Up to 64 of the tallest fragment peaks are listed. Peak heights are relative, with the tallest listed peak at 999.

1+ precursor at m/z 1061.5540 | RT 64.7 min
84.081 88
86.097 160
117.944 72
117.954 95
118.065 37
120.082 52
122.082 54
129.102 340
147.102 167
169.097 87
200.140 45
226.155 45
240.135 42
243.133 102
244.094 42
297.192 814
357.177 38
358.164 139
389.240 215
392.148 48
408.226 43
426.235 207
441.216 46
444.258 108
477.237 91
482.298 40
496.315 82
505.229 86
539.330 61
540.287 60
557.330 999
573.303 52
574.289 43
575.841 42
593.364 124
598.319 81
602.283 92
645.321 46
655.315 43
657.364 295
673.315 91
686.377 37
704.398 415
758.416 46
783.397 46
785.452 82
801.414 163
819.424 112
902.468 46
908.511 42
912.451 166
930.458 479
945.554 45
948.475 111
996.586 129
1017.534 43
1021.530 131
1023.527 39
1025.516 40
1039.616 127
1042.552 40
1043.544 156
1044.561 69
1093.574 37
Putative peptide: IEDFPAKEL
Match confidence: high
Other contenders: none
PTMs: none
Formula: C49H76N10O16
Theoretical neutral mass: 1060.5441 Da
Error: +2.5 ppm
Matched intensity: 66%
Source protein: Sphingomyelin phosphodiesterase 4 (SMPD4, Q9NXE4)
Position in protein: 75-83
Order not shown by the fragments: none
Explained peaks:
imm(K-NH3) 84.08
imm(L/I) 86.10
imm(F) 120.08
internal PA 169.10
internal AK 200.14
b2 243.13
internal PAK 297.19
b3 358.16
y3 389.24
internal EDF 392.15
internal PAKE 426.24
internal FPAK 444.26
a4 477.24
b4 505.23
y5 557.33
a5 574.29
b5 602.28
a6 645.32
b6-H2O 655.32
b6 673.32
y6 704.40
b7-H2O 783.40
b7 801.41
y7 819.42
a8 902.47
b8-H2O 912.45
b8 930.46
y8 948.48
precursor-H2O 1043.54

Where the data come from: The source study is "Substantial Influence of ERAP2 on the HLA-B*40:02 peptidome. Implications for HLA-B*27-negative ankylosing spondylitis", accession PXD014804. The material is from Homo sapiens. Recorded for this sample: strain: HMy2.C1R transfected with HLA-B*40:02; material: B lymphoblastoid cells; extract: HLA class I-bound peptides (W6/32 immunoaffinity, acid elution). Undigested sample; no protease applied. Tandem mass spectra were obtained on Q Exactive by means of HCD fragmentation.